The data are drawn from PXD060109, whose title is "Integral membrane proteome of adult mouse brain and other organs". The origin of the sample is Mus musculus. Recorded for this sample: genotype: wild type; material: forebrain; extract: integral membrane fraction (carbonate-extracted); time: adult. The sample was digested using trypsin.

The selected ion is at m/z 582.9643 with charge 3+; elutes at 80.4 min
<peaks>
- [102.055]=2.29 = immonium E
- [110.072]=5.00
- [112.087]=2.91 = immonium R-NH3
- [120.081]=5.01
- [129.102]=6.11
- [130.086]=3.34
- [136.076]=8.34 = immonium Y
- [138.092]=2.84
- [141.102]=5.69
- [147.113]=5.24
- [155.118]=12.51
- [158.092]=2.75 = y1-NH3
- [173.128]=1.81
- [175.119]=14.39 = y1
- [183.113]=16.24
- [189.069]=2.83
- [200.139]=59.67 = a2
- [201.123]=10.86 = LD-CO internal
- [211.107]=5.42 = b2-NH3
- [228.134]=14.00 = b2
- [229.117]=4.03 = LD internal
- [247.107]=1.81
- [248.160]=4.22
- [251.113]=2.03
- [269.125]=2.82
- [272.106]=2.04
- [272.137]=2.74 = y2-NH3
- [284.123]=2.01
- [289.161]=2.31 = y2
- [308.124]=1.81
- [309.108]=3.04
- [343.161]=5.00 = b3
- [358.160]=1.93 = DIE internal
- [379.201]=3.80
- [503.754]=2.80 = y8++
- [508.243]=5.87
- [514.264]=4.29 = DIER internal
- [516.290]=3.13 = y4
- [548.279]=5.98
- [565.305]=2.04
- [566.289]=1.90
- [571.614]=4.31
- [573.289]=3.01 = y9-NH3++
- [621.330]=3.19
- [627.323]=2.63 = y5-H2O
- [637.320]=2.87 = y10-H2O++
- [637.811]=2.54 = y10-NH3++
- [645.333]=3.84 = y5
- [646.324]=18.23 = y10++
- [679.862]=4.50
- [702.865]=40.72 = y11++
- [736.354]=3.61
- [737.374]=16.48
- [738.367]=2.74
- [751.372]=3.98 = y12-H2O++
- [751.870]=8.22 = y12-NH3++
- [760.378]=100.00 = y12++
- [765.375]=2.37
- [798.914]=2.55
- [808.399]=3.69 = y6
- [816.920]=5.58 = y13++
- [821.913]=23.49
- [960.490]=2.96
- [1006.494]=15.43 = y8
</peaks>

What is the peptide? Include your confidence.
NLDIERPTYT[Formyl]NLNR
Confidence: 90%
Other contenders: none

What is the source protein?
Tubulin alpha-1A chain (Tuba1a, P68369), residues 216 to 229 (other genes whose proteins hold it: 7).